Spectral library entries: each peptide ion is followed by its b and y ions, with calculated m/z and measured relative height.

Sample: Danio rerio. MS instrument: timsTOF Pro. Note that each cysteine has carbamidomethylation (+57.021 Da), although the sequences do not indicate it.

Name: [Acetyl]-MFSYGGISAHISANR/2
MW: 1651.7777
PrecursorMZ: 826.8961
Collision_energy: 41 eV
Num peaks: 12
321.127 37 b(2)
360.199 41 y(3)
408.159 65 b(3)
447.231 81 y(4)
560.315 100 y(5)
628.244 29 b(5)
685.265 29 b(6)
697.374 99 y(6)
768.411 39 y(7)
855.443 31 y(8)
1082.570 64 y(11)
1245.633 65 y(12)

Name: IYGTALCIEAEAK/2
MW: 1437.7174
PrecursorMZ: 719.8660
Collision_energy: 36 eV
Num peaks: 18
218.150 14 y(2)
277.155 28 b(2)
334.176 29 b(3)
347.193 12 y(3)
418.230 41 y(4)
435.224 14 b(4)
506.261 14 b(5)
547.272 19 y(5)
619.345 6 b(6)
660.356 17 y(6)
779.376 13 b(7)
820.387 100 y(7)
892.460 5 b(8)
933.471 38 y(8)
1004.508 2 y(9)
1105.556 2 y(10)
1162.577 10 y(11)
1325.641 4 y(12)

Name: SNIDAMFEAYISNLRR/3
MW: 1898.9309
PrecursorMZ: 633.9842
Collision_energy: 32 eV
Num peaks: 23
315.166 12 b(3)
331.220 13 y(2)
379.735 30 y(6)^2+
430.193 11 b(4)
444.304 25 y(3)
461.267 96 y(7)^2+
496.785 88 y(8)^2+
501.230 15 b(5)
558.347 20 y(4)
561.307 58 y(9)^2+
632.271 5 b(6)
634.841 25 y(10)^2+
645.379 21 y(5)
700.361 97 y(11)^2+
735.880 83 y(12)^2+
758.463 17 y(6)
793.393 100 y(13)^2+
849.935 35 y(14)^2+
906.957 24 y(15)^2+
921.526 16 y(7)
992.564 38 y(8)
1121.606 27 y(9)
1268.675 6 y(10)